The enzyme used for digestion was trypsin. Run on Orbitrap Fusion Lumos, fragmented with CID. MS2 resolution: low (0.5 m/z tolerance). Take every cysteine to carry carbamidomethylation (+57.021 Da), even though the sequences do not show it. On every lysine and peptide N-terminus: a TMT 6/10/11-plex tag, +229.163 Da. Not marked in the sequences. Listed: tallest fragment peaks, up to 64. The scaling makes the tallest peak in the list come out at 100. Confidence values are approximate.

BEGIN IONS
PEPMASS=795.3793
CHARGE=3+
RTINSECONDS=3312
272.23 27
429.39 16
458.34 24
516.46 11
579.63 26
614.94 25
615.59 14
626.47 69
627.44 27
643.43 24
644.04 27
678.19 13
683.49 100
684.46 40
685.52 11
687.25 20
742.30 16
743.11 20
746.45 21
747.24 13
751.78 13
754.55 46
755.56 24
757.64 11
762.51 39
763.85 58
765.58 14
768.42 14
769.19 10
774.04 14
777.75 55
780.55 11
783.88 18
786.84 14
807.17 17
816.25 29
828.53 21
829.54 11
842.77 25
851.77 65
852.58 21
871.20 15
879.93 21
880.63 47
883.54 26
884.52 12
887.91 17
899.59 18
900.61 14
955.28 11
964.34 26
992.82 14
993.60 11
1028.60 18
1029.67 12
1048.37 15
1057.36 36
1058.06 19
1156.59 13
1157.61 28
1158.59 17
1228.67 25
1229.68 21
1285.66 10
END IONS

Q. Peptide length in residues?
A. A total of 24 residues.

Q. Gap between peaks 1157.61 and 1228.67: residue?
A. Gap 71.06: alanine (A), residue mass 71.04.

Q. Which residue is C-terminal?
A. Arginine, i.e. R.

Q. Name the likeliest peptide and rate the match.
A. GAASGPSAAEEAGSEEAGPAGEPR
Match confidence: almost certain, 99%
Runners-up: none

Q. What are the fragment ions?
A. y2 at 272.23; b3 at 429.39; y4 at 458.34; b4 at 516.46; y6 at 626.47; y6 iso1 at 627.44; b13²⁺ at 643.43; y7 at 683.49; y7 iso1 at 684.46; b14²⁺ at 687.25; b15²⁺ at 751.78; y8 at 754.55; y8 iso1 at 755.56; b7 at 757.64; b16-H2O²⁺ at 807.17; b16²⁺ at 816.25; b8 at 828.53; b8 iso1 at 829.54; b17²⁺ at 851.77; b18-H2O²⁺ at 871.20; b18²⁺ at 879.93; y9 at 883.54; y9 iso1 at 884.52; b9 at 899.59; b20-H2O²⁺ at 955.28; b20²⁺ at 964.34; b21²⁺ at 992.82; b10 at 1028.60; b10 iso1 at 1029.67; b22²⁺ at 1057.36; y12 at 1156.59; b11 at 1157.61; b11 iso1 at 1158.59; b12 at 1228.67; b12 iso1 at 1229.68; b13 at 1285.66

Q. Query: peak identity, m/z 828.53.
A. The signal at m/z 828.53 corresponds to b8, namely the first 8 residues (GAASGPSA), charge 1+.